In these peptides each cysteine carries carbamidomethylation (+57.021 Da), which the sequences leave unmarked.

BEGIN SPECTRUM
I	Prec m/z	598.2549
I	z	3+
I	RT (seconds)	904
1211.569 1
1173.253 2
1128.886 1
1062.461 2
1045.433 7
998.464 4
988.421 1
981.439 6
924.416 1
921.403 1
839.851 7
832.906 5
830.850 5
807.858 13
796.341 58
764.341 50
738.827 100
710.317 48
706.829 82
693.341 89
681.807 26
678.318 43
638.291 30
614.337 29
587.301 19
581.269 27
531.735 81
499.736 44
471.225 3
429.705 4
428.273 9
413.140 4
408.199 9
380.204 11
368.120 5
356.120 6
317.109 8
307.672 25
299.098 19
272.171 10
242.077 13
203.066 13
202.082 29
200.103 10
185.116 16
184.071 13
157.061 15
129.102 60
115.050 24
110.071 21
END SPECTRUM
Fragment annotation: y2+ +PR at 272.17, y3+ +R at 428.27, y5+ +GE at 614.34, y5++ at 307.67, y7++ +ED at 429.71, y9+ +GM(ox) at 1062.46, y9++ at 531.74, y10++ +V at 581.27, y11++ +N at 638.29, y12++ +S at 681.81, y13++ +G at 710.32, y14++ +G at 738.83, y15++ +N(deam) at 796.34, y16++ +S at 839.85, b2+ +GG at 115.05, b3+ +S at 202.08, b4+ +N(deam) at 317.11, y8-NH3+ at 988.42, y9-CH4SO+ at 998.46, y9-NH3+ at 1045.43, y9-CH4SO++ at 499.74, y11-CH4SO+ at 1211.57, y13-CH4SO++ at 678.32, y14-CH4SO++ at 706.83, y15-CH4SO++ at 764.34, y16-CH4SO++ at 807.86, y16-H2O++ at 830.85, b3-H2O+ at 184.07, b4-H2O+ at 299.10, b5-H2O+ at 356.12, b6-H2O+ at 413.14, internal SN(deam) at 203.07
Top hit: GGSN(deam)GGSNVGM(ox)EDGERPR
Match probability: 99%
Precursor mass error: -0.7 ppm; Explained intensity: 74%; Bonds covered: 12 of 17; Precursor neutral mass: 1791.743 Da

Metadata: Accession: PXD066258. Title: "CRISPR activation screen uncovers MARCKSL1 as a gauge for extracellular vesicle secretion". The sample comes from Homo sapiens. The protease used was trypsin. Fragmentation = HCD.